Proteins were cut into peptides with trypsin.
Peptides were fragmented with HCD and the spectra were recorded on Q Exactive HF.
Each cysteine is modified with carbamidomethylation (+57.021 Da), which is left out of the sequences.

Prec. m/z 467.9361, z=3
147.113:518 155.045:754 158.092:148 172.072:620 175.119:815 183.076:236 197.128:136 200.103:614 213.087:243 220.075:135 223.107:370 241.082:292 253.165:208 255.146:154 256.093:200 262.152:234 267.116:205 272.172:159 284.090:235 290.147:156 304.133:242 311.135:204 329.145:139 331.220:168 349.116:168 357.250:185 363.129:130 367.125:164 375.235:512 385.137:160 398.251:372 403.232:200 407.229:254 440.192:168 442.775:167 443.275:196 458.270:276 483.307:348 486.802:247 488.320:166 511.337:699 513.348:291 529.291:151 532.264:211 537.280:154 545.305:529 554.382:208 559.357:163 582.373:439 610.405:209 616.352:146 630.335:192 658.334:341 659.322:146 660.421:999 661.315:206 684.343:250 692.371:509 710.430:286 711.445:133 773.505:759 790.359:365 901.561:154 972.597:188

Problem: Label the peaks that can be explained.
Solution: 175.12 (y1+); 545.31 (y5+); 692.37 (y6+); 582.37 (b6+); 483.31 (b5+); 710.43 (b7+); 458.27 (y4+); 554.38 (a6+); 272.17 (y2+); 255.15 (y2-NH3+); 158.09 (y1-NH3+)

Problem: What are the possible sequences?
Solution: VRVGAVQFSSVPR
ID confidence: very high, 99%
Apparently also in the isolation window: RIQLVEEELDR [z=3] - 290.15 (y2+); 398.25 (b3+); 403.23 (y3+); 511.34 (b4+); 610.41 (b5+); 661.32 (y5+); 790.36 (y6+)